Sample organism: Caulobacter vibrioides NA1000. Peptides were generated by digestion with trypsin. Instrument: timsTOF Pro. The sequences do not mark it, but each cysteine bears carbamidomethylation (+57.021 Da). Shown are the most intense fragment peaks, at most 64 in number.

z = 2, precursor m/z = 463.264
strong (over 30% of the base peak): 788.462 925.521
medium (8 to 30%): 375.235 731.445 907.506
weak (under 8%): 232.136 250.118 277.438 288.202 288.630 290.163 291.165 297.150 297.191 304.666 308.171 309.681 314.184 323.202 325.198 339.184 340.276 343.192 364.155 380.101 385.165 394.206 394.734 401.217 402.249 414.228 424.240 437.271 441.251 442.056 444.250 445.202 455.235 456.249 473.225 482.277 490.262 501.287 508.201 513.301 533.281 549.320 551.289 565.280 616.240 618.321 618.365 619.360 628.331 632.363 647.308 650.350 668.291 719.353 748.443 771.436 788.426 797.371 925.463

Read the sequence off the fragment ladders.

Converting the precursor at m/z 463.264 (2+) to neutral mass gives 924.513 Da.

Reading from the C-terminal end, the y series starts at water plus a proton (19.018):
y(n) 375.235: +356.217 = a gap, left open
y(n) 490.262: +115.027 = D
y(n) 731.445: +241.183 = a gap, perhaps K + L/I
y(n) 788.462: +57.017 = G
How far from the last y ion to MH+? 137.06 = H

Starting from a proton (1.007), the b series reads from the N-terminus:
b(n) 308.171: +307.164 = a gap, left open
b(n) 551.289: +243.118 = a gap, perhaps D + K, or G + W, or R + S
MH+ minus water minus the last b ion: 356.22 = a gap, left open

Given the precursor mass, the b ion at 308.171 and the y ion at 731.445 break bonds that are 113.09 apart: L/I
Given the precursor mass, the b ion at 308.171 and the y ion at 490.262 break bonds that are 128.09 apart: K

That gives HGLKD<356.217>; these steps do not settle the rest. L stands for leucine or isoleucine, which have the same mass.

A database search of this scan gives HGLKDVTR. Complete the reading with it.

356.217: VTR, 356.217 by calculation
Calculated mass 924.514 Da; observed 924.513 Da.

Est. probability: 99%
Peaks accounted for:
- 290.16: b3-H2O
- 308.17: b3
- 309.68: y5^2
- 375.24: y3
- 394.73: y7^2
- 490.26: y4
- 533.28: b5-H2O
- 551.29: b5
- 731.45: y6
- 771.44: y7-NH3
- 788.46: y7
- 925.52: parent